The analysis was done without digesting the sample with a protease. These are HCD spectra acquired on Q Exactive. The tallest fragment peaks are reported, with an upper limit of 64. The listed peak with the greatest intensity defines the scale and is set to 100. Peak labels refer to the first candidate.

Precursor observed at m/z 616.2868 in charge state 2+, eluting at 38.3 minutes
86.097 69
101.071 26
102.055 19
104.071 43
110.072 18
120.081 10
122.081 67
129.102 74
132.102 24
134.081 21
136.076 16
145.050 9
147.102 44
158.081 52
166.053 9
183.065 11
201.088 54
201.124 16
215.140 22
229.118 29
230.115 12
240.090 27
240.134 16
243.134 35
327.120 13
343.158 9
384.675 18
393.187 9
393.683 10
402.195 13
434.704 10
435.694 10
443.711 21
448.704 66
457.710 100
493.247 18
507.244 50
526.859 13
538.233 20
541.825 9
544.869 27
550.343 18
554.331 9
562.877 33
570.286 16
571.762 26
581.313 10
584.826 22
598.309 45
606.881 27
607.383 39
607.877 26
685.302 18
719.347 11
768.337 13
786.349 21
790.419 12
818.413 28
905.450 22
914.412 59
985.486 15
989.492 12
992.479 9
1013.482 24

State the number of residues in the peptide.
Residue count: 10.

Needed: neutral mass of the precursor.
1230.559 Da, calculated as (m/z − 1.00728) × 2.

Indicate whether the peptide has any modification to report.
Modifications to report: none.

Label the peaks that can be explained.
b4 = 538.233, b5 +F = 685.302, b5^2 = 343.158, b6 +T = 786.349, b6^2 = 393.683, b7 +Q = 914.412, b7^2 = 457.710, b8 +V = 1013.482, b8^2 = 507.244, b9^2 +E = 571.762, y2-H2O = 201.088, b6-H2O = 768.337, b6-H2O^2 = 384.675, b7-H2O^2 = 448.704, a8 = 985.486, imm. Q = 101.071, imm. E = 102.055, imm. H = 110.072, imm. F = 120.081

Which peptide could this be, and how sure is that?
REHDFTQVEA
Probability correct: 98%

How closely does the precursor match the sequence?
The deviation from the calculated m/z of 616.2887 is -3.1 ppm.

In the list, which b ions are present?
b4, b5, b6, b7, b8 and b9.